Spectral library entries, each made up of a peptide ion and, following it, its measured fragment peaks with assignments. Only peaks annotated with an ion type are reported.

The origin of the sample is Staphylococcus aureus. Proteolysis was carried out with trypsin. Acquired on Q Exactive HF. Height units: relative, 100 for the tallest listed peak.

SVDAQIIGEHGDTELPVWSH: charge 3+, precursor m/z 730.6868
(156.077, 54) = y(1),
(159.076, 10) = internal DA-CO,
(159.092, 16) = imm(W),
(159.113, 100) = a(2),
(169.134, 7) = internal PV-CO,
(187.071, 12) = internal DA,
(187.108, 23) = b(2),
(197.128, 9) = internal PV,
(200.103, 8) = internal AQ,
(215.103, 3) = internal VD,
(225.098, 16) = y(2)-H2O,
(243.109, 34) = y(2),
(302.135, 24) = b(3),
(315.130, 21) = internal DAQ,
(324.130, 4) = internal GEH,
(373.171, 4) = b(4),
(411.179, 3) = y(3)-H2O,
(428.214, 9) = internal DAQI,
(429.188, 22) = y(3),
(470.239, 6) = internal PVWS,
(528.257, 3) = y(4),
(625.309, 24) = y(5),
(738.392, 5) = y(6),
(1140.531, 5) = y(10),
(1277.591, 3) = y(11),
(1463.658, 4) = y(13)
Match probability: 99%

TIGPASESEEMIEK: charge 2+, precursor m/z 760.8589
(127.087, 31) = internal GP-CO,
(129.103, 9) = y(1)-H2O,
(130.087, 6) = y(1)-NH3,
(141.102, 11) = internal PA-CO,
(147.113, 11) = y(1),
(155.082, 40) = internal GP,
(169.097, 9) = internal PA,
(187.144, 100) = a(2),
(215.139, 14) = b(2),
(217.082, 8) = internal SE,
(226.119, 14) = internal GPA,
(238.119, 3) = internal PAS-H2O,
(243.134, 3) = internal IE,
(256.130, 5) = internal PAS,
(258.145, 16) = y(2)-H2O,
(272.161, 4) = b(3),
(276.156, 12) = y(2),
(313.151, 5) = internal GPAS,
(328.114, 3) = internal ESE-H2O,
(346.125, 9) = internal ESE,
(385.172, 3) = internal PASE,
(389.240, 10) = y(3),
(477.165, 6) = internal SEEM,
(520.281, 12) = y(4),
(625.286, 5) = y(11)^2+,
(649.324, 10) = y(5),
(778.368, 6) = y(6),
(865.398, 19) = y(7),
(994.440, 9) = y(8),
(1081.472, 24) = y(9),
(1152.510, 16) = y(10),
(1306.584, 10) = y(12)
Match probability: 99%

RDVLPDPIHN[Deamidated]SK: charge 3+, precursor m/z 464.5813
(110.072, 100) = imm(H),
(129.102, 41) = y(1)-H2O,
(130.087, 30) = y(1)-NH3,
(147.113, 35) = y(1),
(234.145, 17) = y(2),
(272.136, 29) = b(2),
(340.126, 6) = internal HN[Deamidated]S,
(343.209, 9) = a(3),
(348.204, 5) = internal PIH,
(349.171, 9) = y(3),
(366.177, 9) = internal IHN[Deamidated],
(371.204, 30) = b(3),
(456.293, 38) = a(4),
(468.221, 6) = y(4)-H2O,
(484.288, 46) = b(4),
(486.231, 21) = y(4),
(696.368, 48) = b(6)
Match probability: 99%